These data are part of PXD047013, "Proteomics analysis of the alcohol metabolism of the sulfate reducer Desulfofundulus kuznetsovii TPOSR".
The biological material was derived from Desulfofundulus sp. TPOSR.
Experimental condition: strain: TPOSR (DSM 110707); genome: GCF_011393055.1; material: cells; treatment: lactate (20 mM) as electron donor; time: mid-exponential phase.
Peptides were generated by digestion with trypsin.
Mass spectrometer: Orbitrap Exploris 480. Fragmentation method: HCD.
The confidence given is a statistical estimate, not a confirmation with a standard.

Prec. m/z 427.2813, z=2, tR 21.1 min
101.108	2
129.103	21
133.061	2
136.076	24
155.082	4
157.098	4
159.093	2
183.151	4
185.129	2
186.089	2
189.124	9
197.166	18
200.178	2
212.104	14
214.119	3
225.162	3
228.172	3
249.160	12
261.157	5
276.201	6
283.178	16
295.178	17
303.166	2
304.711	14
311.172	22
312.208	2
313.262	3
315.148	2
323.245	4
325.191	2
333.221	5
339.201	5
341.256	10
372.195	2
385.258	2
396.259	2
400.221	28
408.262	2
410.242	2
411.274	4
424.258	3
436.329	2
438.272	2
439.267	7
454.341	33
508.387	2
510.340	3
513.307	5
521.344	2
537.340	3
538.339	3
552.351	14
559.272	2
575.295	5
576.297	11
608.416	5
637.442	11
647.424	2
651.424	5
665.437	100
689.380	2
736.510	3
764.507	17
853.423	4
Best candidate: KVIIPGGVA (near certain)
Mods: none; Chemical formula: C40H72N10O10; Monoisotopic mass: 852.5433 Da; Explained intensity: 63%; Cleavages seen: 7 of 8; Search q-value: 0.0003; Peptide ends: one end was not made by the enzyme; Stretches of unproven order: K1-V2
Labelled peaks: a1+ 101.108 | int GV-CO 129.103 | int PG 155.082 | int GV 157.098 | y2+ 189.124 | a2+ 200.178 | int PGG 212.104 | int GGV 214.119 | b2+ 228.172 | b5++ 276.201 | y4+ 303.166 | b6++ 304.711 | int PGGV 311.172 | a3+ 313.262 | b3-H2O+ 323.245 | int IPGG 325.191 | b7++ 333.221 | b3+ 341.256 | y5+ 400.221 | b4-H2O+ 436.329 | b4+ 454.341 | y6+ 513.307 | b6+ 608.416 | a7+ 637.442 | b7-H2O+ 647.424 | b7+ 665.437 | a8+ 736.510 | b8+ 764.507